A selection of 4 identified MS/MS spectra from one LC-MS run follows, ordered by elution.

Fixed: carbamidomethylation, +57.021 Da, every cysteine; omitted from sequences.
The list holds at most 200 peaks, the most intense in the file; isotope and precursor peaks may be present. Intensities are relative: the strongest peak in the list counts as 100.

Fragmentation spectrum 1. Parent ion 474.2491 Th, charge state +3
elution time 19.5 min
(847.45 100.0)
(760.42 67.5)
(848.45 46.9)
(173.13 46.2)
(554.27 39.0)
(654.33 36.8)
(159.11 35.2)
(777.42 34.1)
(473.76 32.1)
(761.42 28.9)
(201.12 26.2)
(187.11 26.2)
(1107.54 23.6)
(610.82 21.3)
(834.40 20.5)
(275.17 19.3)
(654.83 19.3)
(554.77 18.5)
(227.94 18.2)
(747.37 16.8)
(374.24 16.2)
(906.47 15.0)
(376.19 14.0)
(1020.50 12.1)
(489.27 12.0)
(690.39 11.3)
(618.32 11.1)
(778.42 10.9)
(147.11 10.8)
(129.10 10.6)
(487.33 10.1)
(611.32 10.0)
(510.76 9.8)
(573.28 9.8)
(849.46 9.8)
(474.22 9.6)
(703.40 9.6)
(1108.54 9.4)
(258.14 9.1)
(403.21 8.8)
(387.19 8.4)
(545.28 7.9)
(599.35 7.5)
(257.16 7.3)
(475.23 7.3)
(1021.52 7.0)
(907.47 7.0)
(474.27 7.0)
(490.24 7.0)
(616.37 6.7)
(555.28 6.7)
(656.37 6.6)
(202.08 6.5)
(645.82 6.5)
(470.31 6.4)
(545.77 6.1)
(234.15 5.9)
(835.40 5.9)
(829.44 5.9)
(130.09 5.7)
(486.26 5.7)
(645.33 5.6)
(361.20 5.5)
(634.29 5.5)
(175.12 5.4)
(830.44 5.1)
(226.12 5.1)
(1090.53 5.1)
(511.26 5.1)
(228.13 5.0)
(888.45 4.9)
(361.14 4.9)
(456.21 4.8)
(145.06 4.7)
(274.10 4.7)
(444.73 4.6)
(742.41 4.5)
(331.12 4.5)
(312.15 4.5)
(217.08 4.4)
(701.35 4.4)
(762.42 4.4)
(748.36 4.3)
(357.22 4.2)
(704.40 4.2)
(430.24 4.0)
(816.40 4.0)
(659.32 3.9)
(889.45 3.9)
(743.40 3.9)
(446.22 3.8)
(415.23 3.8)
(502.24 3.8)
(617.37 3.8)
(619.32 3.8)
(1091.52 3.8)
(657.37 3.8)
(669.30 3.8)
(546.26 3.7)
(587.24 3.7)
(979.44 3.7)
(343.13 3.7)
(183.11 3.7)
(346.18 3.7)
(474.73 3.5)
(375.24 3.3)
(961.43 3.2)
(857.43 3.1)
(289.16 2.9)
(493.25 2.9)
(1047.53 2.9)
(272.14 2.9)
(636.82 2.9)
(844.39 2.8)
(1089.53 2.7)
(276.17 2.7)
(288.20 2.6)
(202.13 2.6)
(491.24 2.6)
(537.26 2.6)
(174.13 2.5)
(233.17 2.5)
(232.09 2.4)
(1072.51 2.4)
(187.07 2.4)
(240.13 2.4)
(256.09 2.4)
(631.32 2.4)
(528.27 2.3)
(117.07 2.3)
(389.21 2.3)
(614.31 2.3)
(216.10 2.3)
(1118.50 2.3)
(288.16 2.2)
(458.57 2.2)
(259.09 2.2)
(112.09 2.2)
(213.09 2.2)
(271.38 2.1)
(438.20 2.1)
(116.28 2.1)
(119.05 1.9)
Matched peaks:
y(1) +K: 147.11
y(2) +S: 234.15
y(6): 690.39
y(7) +S: 777.42
y(7) 2+: 389.21
y(8) +E: 906.47
y(9) +N: 1020.50
y(9) 2+: 510.76
y(10) +S: 1107.54
y(10) 2+: 554.27
y(11) 2+ +L: 610.82
y(12) 2+ +S: 654.33
b(2) +IS: 201.12
y(1)-H2O: 129.10
y(1)-NH3: 130.09
y(8)-H2O: 888.45
y(8)-H2O 2+: 444.73
y(9)-NH3 2+: 502.24
y(10)-H2O: 1089.53
y(10)-NH3 2+: 545.77
y(12)-H2O 2+: 645.33
y(12)-NH3 2+: 645.82
b(2)-H2O: 183.11
a(2): 173.13
internal-SLS: 288.16
internal-SNE: 331.12
immonium R-NH3: 112.09
a(2) isotope: 174.13
b(2) isotope: 202.13
y(9) 2+ isotope: 511.26
y(10)-NH3 2+ isotope: 546.26
y(10) 2+ isotope: 554.77
y(10) 2+ 2nd isotope: 555.28
y(11) 2+ isotope: 611.32
y(12) 2+ isotope: 654.83
y(7) isotope: 778.42
y(8)-H2O isotope: 889.45
y(8) isotope: 907.47
y(9) isotope: 1021.52
y(10) isotope: 1108.54
Proposed sequence: ISLSNESSNRVSK
Posterior probability: 90%
Runners-up: none in contention
Residues the ladder does not order: S8-V11
Further peaks fit a co-eluting peptide: VSGSELVQK [z=2] - b(2) 187.11, y(2) 275.17, y(3) 374.24, y(4) 487.33, y(5) 616.37, y(6) 703.40, y(7) 760.42, y(8) 847.45

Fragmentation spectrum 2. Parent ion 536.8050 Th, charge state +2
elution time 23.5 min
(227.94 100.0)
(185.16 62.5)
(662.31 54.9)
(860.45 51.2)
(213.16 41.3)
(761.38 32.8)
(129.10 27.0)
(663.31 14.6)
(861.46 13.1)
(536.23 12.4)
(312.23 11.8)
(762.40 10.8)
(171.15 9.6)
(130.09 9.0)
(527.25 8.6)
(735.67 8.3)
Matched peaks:
y(7): 662.31
y(8) +V: 761.38
y(9) +V: 860.45
b(2) +VI: 213.16
b(3) +V: 312.23
y(1)-H2O: 129.10
y(1)-NH3: 130.09
a(2): 185.16
y(7) isotope: 663.31
y(9) isotope: 861.46
Proposed sequence: VIVVGDQSAGK
Posterior probability: 90%
Runners-up: none in contention
Organism: Heterocephalus glaber | Residues the ladder does not order: V1-I2, G5-K11

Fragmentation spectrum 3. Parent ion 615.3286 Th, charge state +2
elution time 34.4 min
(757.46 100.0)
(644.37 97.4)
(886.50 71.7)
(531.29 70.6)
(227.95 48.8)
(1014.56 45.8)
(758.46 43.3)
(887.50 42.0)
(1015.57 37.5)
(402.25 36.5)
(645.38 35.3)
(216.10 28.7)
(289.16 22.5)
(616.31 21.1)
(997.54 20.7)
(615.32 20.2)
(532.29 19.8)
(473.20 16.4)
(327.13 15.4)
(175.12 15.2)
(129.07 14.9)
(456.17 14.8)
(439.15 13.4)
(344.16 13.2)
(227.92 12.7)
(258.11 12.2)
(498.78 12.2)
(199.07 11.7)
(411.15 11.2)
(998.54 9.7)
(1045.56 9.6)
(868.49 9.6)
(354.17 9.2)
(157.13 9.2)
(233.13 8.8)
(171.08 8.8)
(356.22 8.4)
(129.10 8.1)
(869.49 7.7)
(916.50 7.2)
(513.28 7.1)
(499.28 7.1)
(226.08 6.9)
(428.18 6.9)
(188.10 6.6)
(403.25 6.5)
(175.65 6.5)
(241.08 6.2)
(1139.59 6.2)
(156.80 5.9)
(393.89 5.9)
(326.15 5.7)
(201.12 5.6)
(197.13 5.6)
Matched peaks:
y(1) +R: 175.12
y(2) +N: 289.16
y(3) +I: 402.25
y(4) +E: 531.29
y(5) +L: 644.37
y(6) +L: 757.46
y(7) +E: 886.50
y(8) +Q: 1014.56
b(2) +TN: 216.10
b(3) +Q: 344.16
b(4) +E: 473.20
y(4)-H2O: 513.28
y(7)-H2O: 868.49
y(8)-NH3: 997.54
y(8)-H2O 2+: 498.78
y(8)-NH3 2+: 499.28
b(2)-NH3: 199.07
b(3)-H2O: 326.15
b(3)-NH3: 327.13
b(4)-NH3: 456.17
a(2): 188.10
internal-QE: 258.11
internal-ELL: 356.22
y(3) isotope: 403.25
y(4) isotope: 532.29
y(5) isotope: 645.38
y(6) isotope: 758.46
y(7)-H2O isotope: 869.49
y(7) isotope: 887.50
y(8)-NH3 isotope: 998.54
y(8) isotope: 1015.57
Proposed sequence: TNQELLEINR
Posterior probability: 99%
Runners-up: none in contention
Organism: Heterocephalus glaber | Residues the ladder does not order: T1-N2

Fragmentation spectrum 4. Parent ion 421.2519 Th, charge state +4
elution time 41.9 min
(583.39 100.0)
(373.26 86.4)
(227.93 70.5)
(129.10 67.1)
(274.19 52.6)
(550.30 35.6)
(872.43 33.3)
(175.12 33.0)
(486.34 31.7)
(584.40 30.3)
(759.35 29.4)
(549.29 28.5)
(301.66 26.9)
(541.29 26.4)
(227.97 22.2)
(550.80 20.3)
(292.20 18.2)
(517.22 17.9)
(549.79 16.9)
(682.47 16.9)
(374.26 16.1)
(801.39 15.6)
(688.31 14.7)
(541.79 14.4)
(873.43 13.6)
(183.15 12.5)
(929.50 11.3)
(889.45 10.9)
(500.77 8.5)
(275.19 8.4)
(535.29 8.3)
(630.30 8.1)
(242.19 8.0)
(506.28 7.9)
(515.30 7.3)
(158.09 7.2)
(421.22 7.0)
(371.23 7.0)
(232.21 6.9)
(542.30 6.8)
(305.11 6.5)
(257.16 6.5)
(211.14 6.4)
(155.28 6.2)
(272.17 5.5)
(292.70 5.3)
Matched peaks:
y(1) +R: 175.12
y(2) +V: 274.19
y(3) +V: 373.26
y(4) +L: 486.34
y(5) +P: 583.39
y(5) 2+: 292.20
y(6) +V: 682.47
b(4): 517.22
b(5) +L: 630.30
b(6) +E: 759.35
b(7) +L: 872.43
b(8) 2+ +K: 500.77
b(9) 2+ +V: 550.30
y(1)-NH3: 158.09
y(2)-NH3: 257.16
b(9)-H2O 2+: 541.29
internal-PL-CO: 183.15
internal-PL: 211.14
internal-LK: 242.19
internal-ELK: 371.23
y(2) isotope: 275.19
y(5) 2+ isotope: 292.70
y(3) isotope: 374.26
b(9)-H2O 2+ isotope: 541.79
b(9)-H2O 2+ 2nd isotope: 542.30
b(9) 2+ isotope: 550.80
y(5) isotope: 584.40
b(7) isotope: 873.43
Proposed sequence: ACRELELKVPLVVR
Posterior probability: 99%
Runners-up: none in contention
Residues the ladder does not order: A1-E4

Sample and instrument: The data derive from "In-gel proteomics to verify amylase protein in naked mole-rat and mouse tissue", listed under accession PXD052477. Organisms in this study: Mus musculus and Heterocephalus glaber. The study asks how naked mole-rat hearts handle glycogen under anoxia and whether amylase protein is present in naked mole-rat and mouse organs. Heart, liver and brain homogenates from both species were separated by SDS-PAGE, and bands in the expected amylase size ranges were excised and analysed by proteomics to verify amylase. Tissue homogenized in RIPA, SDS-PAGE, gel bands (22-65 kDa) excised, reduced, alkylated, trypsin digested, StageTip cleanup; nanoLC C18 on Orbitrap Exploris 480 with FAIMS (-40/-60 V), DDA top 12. Experimental condition: extract: in-gel tryptic digest. Protein cleavage by trypsin. Mass spectrometer Orbitrap Exploris 480, fragmentation HCD.